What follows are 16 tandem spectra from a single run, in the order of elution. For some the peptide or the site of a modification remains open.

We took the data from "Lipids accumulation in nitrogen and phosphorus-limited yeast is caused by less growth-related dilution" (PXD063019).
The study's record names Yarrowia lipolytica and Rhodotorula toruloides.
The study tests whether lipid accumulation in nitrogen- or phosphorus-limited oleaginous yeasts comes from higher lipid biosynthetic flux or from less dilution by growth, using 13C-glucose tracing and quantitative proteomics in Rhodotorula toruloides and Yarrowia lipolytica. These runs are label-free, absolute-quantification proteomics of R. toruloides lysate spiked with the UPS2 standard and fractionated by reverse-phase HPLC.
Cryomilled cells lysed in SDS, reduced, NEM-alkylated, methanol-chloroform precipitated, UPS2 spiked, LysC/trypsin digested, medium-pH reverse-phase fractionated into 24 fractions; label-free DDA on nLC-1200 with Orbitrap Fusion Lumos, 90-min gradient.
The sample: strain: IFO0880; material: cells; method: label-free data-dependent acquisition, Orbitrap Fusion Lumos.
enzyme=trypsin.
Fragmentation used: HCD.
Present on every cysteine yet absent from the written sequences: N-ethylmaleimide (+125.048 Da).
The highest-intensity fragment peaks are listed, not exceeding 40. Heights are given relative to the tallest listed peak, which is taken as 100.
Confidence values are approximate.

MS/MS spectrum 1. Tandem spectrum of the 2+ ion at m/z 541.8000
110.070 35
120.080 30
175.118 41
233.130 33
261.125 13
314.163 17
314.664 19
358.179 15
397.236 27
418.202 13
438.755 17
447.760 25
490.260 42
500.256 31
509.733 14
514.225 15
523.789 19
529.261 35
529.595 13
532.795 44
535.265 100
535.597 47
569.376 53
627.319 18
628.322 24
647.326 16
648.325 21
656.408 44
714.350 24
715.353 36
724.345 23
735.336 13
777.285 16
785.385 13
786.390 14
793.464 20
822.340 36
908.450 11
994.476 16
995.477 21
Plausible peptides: {"STTHSPIIAR": 0.99}
Mods: none; Formula: C46H79N15O15; Monoisotopic mass: 1081.5880 Da; Bond coverage: 5 of 9; Observed mass: 1081.585 Da
Interpreted peaks: 110.070 = immonium H; 175.118 = y1; 397.236 = y7^2; 438.755 = y8-18^2; 447.760 = y8^2; 514.225 = b5; 532.795 = precursor-18^2; 569.376 = y5; 656.408 = y6; 793.464 = y7
Looks chimeric with: RANTGFSTASHSIDR (3+, m/z 540.60): 490.260 = y4; 500.256 = b5; 627.319 = y5; 647.326 = b6; 714.350 = y6; 785.385 = y7

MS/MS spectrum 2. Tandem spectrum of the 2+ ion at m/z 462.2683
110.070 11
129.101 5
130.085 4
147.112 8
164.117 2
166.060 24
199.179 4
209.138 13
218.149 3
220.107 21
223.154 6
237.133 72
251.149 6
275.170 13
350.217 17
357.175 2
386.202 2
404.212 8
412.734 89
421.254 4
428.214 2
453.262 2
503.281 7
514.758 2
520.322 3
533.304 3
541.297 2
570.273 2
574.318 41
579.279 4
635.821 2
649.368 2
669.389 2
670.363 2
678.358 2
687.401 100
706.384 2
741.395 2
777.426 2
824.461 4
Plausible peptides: {"VHIAVEGAK": 0.99}
Mods: none; Formula: C41H70N12O12; Monoisotopic mass: 922.5236 Da; Bond coverage: 8 of 8; Observed mass: 922.522 Da
Interpreted peaks: 110.070 = immonium H; 129.101 = y1-18; 130.085 = y1-17; 147.112 = y1; 209.138 = a2; 218.149 = y2; 223.154 = int. HI-28; 237.133 = b2; 251.149 = int. HI; 275.170 = y3; 350.217 = b3; 357.175 = int. AVEG; 386.202 = y4-18; 404.212 = y4; 412.734 = y8^2; 421.254 = b4; 453.262 = precursor-18^2; 503.281 = y5; 520.322 = b5; 574.318 = y6; 649.368 = b6; 669.389 = y7-18; 687.401 = y7; 706.384 = b7; 777.426 = b8; 824.461 = y8

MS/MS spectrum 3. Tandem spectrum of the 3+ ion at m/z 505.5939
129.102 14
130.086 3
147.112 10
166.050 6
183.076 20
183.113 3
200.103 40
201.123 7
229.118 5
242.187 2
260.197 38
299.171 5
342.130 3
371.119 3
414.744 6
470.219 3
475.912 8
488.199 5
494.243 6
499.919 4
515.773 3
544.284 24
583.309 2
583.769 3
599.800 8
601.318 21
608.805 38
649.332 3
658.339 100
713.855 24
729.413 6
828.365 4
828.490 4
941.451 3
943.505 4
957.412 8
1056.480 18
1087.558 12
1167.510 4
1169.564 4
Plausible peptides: {"AQVEGSDVKPEDIK": 0.99}
Mods: none; Formula: C64H107N17O25; Monoisotopic mass: 1513.7624 Da; Bond coverage: 10 of 13; Observed mass: 1513.760 Da
Interpreted peaks: 129.102 = y1-18; 130.086 = y1-17; 147.112 = y1; 183.076 = b2-17; 200.103 = b2; 201.123 = int. VE-28; 229.118 = int. VE; 242.187 = y2-18; 260.197 = y2; 299.171 = b3; 342.130 = int. PED; 414.744 = y7^2; 499.919 = precursor-17^3; 515.773 = y9^2; 544.284 = y10^2; 583.309 = y5-18; 599.800 = y11-18^2; 601.318 = y5; 608.805 = y11^2; 649.332 = y12-18^2; 658.339 = y12^2; 713.855 = y13-17^2; 729.413 = y6; 943.505 = y8; 1087.558 = y10

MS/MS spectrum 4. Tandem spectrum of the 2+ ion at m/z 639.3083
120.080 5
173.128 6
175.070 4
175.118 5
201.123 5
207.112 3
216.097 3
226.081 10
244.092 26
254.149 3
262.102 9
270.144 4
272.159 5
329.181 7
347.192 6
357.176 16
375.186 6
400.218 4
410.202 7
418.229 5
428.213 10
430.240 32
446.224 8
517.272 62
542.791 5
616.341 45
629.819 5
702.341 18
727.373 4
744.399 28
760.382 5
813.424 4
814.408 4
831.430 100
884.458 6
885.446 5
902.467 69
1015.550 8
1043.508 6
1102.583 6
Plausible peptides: {"FSGGNLPNEGTGK": 0.60, "other": 0.40}
Observed mass: 1276.602 Da
Interpreted peaks: 120.080 = immonium F; 207.112 = a2; 702.341 = y7; 1043.508 = y11

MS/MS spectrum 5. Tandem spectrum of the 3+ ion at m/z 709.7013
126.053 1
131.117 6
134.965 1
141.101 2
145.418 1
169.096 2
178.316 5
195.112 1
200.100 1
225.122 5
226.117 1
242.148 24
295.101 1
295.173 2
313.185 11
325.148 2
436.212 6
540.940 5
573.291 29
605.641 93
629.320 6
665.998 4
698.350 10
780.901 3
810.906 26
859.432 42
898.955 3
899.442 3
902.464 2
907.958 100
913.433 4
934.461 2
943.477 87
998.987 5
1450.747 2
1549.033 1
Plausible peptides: {"IQAPPPQPSAARPPPADSSSR": 0.90}
Mods: none; Formula: C91H147N29O30; Monoisotopic mass: 2126.0869 Da; Bond coverage: 7 of 20; Observed mass: 2126.082 Da
Interpreted peaks: 141.101 = int. AP-28; 169.096 = int. AP; 195.112 = int. PP; 200.100 = int. QA; 225.122 = b2-17; 226.117 = int. PQ; 242.148 = b2; 295.173 = b3-18; 313.185 = b3; 436.212 = y4; 605.641 = y18^3; 629.320 = y19^3; 698.350 = y14^2; 810.906 = y16^2; 859.432 = y17^2; 898.955 = y18-18^2; 899.442 = y18-17^2; 907.958 = y18^2; 913.433 = y9; 943.477 = y19^2; 998.987 = y20-17^2

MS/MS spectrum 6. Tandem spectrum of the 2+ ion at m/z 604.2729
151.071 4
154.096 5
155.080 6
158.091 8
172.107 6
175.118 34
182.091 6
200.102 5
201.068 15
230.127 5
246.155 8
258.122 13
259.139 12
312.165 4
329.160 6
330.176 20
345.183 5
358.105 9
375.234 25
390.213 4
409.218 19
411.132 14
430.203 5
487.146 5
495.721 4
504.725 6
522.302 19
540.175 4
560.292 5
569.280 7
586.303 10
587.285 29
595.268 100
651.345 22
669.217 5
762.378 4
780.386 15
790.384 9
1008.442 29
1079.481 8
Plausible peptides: {"QACEELYAR": 0.99}
Mods: only the fixed ones; Formula: C51H78N14O18S; Monoisotopic mass: 1206.5339 Da; Bond coverage: 8 of 8; Observed mass: 1206.531 Da
Interpreted peaks: 158.091 = y1-17; 172.107 = a2; 175.118 = y1; 182.091 = b2-18; 200.102 = b2; 246.155 = y2; 358.105 = int. CE; 409.218 = y3; 411.132 = b3-17; 487.146 = int. CEE; 495.721 = y7-18^2; 504.725 = y7^2; 522.302 = y4; 540.175 = b4-17; 595.268 = precursor-18^2; 651.345 = y5; 669.217 = b5-17; 762.378 = y6-18; 780.386 = y6; 1008.442 = y7; 1079.481 = y8

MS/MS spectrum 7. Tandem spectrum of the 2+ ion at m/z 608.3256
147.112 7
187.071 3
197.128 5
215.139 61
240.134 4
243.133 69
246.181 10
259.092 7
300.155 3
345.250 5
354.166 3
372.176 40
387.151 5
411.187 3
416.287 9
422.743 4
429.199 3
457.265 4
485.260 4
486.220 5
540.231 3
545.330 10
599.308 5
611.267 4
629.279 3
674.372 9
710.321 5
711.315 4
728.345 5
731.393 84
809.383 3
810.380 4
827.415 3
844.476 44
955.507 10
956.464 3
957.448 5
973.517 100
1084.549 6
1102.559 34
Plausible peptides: {"IEELGEEAVVK": 0.99}
Mods: none; Formula: C53H90N12O20; Monoisotopic mass: 1214.6394 Da; Bond coverage: 10 of 10; Observed mass: 1214.637 Da
Interpreted peaks: 147.112 = y1; 187.071 = int. GE; 215.139 = a2; 243.133 = b2; 246.181 = y2; 259.092 = int. EE; 300.155 = int. ELG; 345.250 = y3; 354.166 = b3-18; 372.176 = b3; 387.151 = int. GEEA; 416.287 = y4; 422.743 = y8^2; 429.199 = int. EELG; 457.265 = a4; 485.260 = b4; 545.330 = y5; 674.372 = y6; 731.393 = y7; 844.476 = y8; 955.507 = y9-18; 973.517 = y9; 1084.549 = y10-18; 1102.559 = y10

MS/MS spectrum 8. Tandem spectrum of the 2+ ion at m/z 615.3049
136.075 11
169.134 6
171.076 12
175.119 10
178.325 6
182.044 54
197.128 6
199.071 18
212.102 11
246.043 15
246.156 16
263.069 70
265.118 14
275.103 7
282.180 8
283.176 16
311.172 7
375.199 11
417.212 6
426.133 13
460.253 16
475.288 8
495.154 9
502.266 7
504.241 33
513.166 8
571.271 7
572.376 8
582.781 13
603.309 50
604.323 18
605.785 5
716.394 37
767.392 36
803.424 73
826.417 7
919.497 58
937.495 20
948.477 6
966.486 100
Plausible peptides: {"EYGLYESAAVK": 0.90}
Mods: none; Formula: C56H84N12O19; Monoisotopic mass: 1228.5976 Da; Bond coverage: 4 of 10; Observed mass: 1228.595 Da
Interpreted peaks: 136.075 = immonium Y; 265.118 = a2; 275.103 = b2-18; 375.199 = y7-18^2; 460.253 = y9-18^2; 475.288 = y5; 604.323 = y6; 767.392 = y7; 919.497 = y9-18; 937.495 = y9
Looks chimeric with: DM(+15.99)YSLVEEAR (2+, m/z 614.78): 175.119 = y1; 246.156 = y2; 263.069 = b2; 426.133 = b3; 504.241 = y4; 513.166 = b4; 603.309 = y5; 716.394 = y6; 803.424 = y7; 966.486 = y8

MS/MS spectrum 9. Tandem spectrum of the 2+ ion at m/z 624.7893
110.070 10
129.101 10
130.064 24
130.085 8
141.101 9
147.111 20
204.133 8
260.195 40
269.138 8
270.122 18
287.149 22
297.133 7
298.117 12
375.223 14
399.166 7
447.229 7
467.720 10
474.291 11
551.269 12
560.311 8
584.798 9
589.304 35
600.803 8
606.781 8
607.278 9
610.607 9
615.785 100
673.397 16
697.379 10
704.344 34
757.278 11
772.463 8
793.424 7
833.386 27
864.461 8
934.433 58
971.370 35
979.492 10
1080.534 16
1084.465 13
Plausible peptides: {"QWTEDDVDIK": 0.99}
Mods: none; Formula: C54H81N13O21; Monoisotopic mass: 1247.5670 Da; Bond coverage: 7 of 9; Observed mass: 1247.564 Da
Interpreted peaks: 129.101 = y1-18; 130.085 = y1-17; 147.111 = y1; 260.195 = y2; 287.149 = a2; 297.133 = b2-18; 298.117 = b2-17; 375.223 = y3; 399.166 = b3-17; 467.720 = y8^2; 474.291 = y4; 615.785 = precursor-18^2; 704.344 = y6; 757.278 = b6-18; 833.386 = y7; 934.433 = y8; 971.370 = b8-18

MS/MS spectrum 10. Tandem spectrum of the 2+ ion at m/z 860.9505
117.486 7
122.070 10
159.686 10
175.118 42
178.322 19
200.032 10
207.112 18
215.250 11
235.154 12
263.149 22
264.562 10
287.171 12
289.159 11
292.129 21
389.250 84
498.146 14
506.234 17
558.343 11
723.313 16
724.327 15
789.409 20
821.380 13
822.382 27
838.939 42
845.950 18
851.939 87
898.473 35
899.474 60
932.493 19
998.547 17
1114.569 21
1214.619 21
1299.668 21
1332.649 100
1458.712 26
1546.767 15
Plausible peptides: {"SFGIGQSVRPTSDLTR": 0.90}
Mods: none; Formula: C73H121N23O25; Monoisotopic mass: 1719.8904 Da; Bond coverage: 4 of 15; Observed mass: 1719.886 Da
Interpreted peaks: 175.118 = y1; 207.112 = a2; 292.129 = b3; 389.250 = y3; 789.409 = y7; 851.939 = precursor-18^2; 932.493 = b9; 1299.668 = y12-17; 1332.649 = b13

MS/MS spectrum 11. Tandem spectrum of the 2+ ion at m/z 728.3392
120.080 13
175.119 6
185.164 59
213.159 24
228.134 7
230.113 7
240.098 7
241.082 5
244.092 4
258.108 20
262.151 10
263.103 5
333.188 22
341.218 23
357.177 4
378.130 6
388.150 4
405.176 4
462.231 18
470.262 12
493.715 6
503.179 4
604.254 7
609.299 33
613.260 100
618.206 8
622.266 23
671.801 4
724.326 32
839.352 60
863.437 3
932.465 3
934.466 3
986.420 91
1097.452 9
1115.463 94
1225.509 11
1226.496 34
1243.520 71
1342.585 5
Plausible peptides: {"LVQEFDDFEASR": 0.99}
Mods: none; Formula: C64H94N16O23; Monoisotopic mass: 1454.6678 Da; Bond coverage: 11 of 11; Observed mass: 1454.664 Da
Interpreted peaks: 120.080 = immonium F; 175.119 = y1; 185.164 = a2; 213.159 = b2; 228.134 = int. VQ; 230.113 = int. QE-28; 240.098 = int. QE-18; 258.108 = int. QE; 262.151 = y2; 263.103 = int. FD; 333.188 = y3; 341.218 = b3; 357.177 = int. VQE; 378.130 = int. FDD; 405.176 = int. QEF; 462.231 = y4; 470.262 = b4; 493.715 = y8^2; 609.299 = y5; 613.260 = y10-18^2; 622.266 = y10^2; 671.801 = y11^2; 724.326 = y6; 839.352 = y7; 986.420 = y8; 1097.452 = y9-18; 1115.463 = y9; 1225.509 = y10-18; 1226.496 = y10-17; 1243.520 = y10; 1342.585 = y11

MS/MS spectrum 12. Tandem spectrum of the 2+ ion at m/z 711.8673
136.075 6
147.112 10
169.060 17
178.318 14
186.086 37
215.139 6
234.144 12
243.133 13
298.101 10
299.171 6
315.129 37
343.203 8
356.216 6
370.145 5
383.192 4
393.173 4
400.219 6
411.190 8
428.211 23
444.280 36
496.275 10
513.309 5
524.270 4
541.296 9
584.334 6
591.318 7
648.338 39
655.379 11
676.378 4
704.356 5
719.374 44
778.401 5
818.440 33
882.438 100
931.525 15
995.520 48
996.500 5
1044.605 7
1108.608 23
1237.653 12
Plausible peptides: {"GQELLYAGM(+15.99)PISK": 0.99}
Mods: oxidation on M9; Formula: C63H103N15O20S; Monoisotopic mass: 1421.7225 Da; Bond coverage: 10 of 12; Observed mass: 1421.720 Da
Interpreted peaks: 136.075 = immonium Y; 147.112 = y1; 169.060 = b2-17; 186.086 = b2; 215.139 = int. EL-28; 234.144 = y2; 243.133 = int. EL; 298.101 = b3-17; 315.129 = b3; 356.216 = int. ELL; 400.219 = a4; 411.190 = b4-17; 428.211 = b4; 444.280 = y4; 524.270 = b5-17; 541.296 = b5; 584.334 = y6-64; 591.318 = y5; 648.338 = y6; 655.379 = y7-64; 704.356 = b6; 719.374 = y7; 818.440 = y8-64; 882.438 = y8; 931.525 = y9-64; 995.520 = y9; 1044.605 = y10-64; 1108.608 = y10; 1237.653 = y11

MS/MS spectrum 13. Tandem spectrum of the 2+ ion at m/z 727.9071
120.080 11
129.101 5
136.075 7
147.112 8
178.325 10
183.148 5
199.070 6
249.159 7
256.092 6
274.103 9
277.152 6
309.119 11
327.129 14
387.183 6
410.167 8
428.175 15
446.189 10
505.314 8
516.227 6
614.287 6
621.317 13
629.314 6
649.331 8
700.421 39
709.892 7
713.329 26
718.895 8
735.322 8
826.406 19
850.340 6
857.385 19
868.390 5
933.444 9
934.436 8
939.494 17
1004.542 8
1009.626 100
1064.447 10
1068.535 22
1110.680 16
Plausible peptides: {"(+42.01)-SSQTPLVPETLLK": 0.90}
Mods: acetylation on the N-terminus; Formula: C65H111N15O22; Monoisotopic mass: 1453.8028 Da; Bond coverage: 4 of 12; Observed mass: 1453.800 Da
Interpreted peaks: 129.101 = y1-18; 147.112 = y1; 199.070 = b2-18; 327.129 = b3-18; 428.175 = b4-18; 446.189 = b4; 505.314 = y9^2; 700.421 = y6; 718.895 = precursor-18^2; 1009.626 = y9; 1110.680 = y10

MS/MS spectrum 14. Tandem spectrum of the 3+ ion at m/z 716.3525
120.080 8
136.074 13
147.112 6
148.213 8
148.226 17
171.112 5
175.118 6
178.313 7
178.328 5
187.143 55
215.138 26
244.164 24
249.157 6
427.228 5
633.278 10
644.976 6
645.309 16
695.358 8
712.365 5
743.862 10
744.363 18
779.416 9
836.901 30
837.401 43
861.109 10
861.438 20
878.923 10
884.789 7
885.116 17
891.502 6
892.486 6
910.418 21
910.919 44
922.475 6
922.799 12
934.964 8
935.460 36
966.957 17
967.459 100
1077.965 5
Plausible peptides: {"TIIM(+15.99)WSLTRDESSFGYPK": 0.90}
Mods: oxidation on M4; Formula: C97H147N23O30S; Monoisotopic mass: 2146.0405 Da; Bond coverage: 7 of 17; Observed mass: 2146.036 Da
Interpreted peaks: 120.080 = immonium F; 136.074 = immonium Y; 147.112 = y1; 187.143 = a2; 215.138 = b2; 244.164 = y2; 644.976 = y16^3; 743.862 = y13^2; 744.363 = y13^2 M+1; 836.901 = y14^2; 837.401 = y14^2 M+1; 861.438 = b7; 910.418 = y15^2; 910.919 = y15^2 M+1; 934.964 = y16-64^2; 966.957 = y16^2

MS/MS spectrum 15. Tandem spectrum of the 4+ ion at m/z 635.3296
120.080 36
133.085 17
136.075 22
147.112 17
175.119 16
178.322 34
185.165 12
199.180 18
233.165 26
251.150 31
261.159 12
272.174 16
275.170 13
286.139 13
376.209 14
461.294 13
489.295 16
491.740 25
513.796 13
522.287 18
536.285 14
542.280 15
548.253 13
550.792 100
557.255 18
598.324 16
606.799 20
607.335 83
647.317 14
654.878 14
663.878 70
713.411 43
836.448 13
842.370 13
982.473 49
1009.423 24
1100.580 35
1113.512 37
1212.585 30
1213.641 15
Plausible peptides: {"LHPSTPFSDMVILGTTQTHSLGAK": 0.90}
Mods: none; Formula: C112H180N30O35S; Monoisotopic mass: 2537.2948 Da; Bond coverage: 11 of 23; Observed mass: 2537.289 Da
Interpreted peaks: 120.080 = immonium F; 147.112 = y1; 251.150 = b2; 275.170 = y3; 491.740 = b9^2; 522.287 = y10^2; 536.285 = b5; 542.280 = y11-17^2; 548.253 = b10-18^2; 550.792 = y11^2; 557.255 = b10^2; 598.324 = y12-18^2; 606.799 = b11^2; 607.335 = y12^2; 654.878 = y13-18^2; 663.878 = y13^2; 713.411 = y14^2; 836.448 = y16^2; 982.473 = b9; 1100.580 = y11; 1113.512 = b10; 1212.585 = b11; 1213.641 = y12

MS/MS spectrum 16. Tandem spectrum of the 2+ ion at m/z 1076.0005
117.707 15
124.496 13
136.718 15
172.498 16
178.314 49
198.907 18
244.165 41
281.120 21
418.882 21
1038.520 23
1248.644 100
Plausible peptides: {"SLLDDDDEPLGESYGTSIPK": 0.60, "other": 0.40}
Observed mass: 2149.986 Da
Interpreted peaks: 244.165 = y2; 1038.520 = y10; 1248.644 = y12